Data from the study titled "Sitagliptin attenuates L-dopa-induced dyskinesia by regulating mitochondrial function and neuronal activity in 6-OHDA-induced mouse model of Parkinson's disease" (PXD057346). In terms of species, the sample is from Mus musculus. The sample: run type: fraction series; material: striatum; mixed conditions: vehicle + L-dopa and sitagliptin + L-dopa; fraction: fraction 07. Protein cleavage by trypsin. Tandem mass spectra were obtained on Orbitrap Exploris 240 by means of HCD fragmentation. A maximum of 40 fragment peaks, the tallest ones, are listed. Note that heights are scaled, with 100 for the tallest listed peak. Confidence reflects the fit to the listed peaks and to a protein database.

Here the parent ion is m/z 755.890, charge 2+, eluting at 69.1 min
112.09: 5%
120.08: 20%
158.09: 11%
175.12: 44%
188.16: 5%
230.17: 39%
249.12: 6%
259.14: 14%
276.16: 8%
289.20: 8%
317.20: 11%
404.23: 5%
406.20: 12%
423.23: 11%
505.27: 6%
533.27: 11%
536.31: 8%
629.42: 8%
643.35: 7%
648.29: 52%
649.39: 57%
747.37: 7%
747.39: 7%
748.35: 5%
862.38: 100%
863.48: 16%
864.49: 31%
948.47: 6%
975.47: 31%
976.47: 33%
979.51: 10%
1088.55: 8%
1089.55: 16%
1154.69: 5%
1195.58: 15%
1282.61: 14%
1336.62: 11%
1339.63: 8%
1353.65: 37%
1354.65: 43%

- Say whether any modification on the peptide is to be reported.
  Yes, report a TMT 6/10/11-plex tag on the N-terminus.

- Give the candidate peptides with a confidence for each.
  (+229.16)-SSEDVDIIFTR (99%)

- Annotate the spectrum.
  112.09 = imm. R-NH3, 120.08 = imm. F, 158.09 = y1-NH3, 175.12 = y1, 230.17 = tag ion, 249.12 = int FT, 259.14 = y2-NH3, 276.16 = y2, 289.20 = a1, 317.20 = b1, 404.23 = b2, 406.20 = y3-NH3, 423.23 = y3, 505.27 = a3, 533.27 = b3, 536.31 = y4, 648.29 = b4, 649.39 = y5, 747.37 = b5, 747.39 = y6-NH3, 862.38 = b6, 863.48 = y7, 975.47 = b7, 976.47 = b7+i, 1088.55 = b8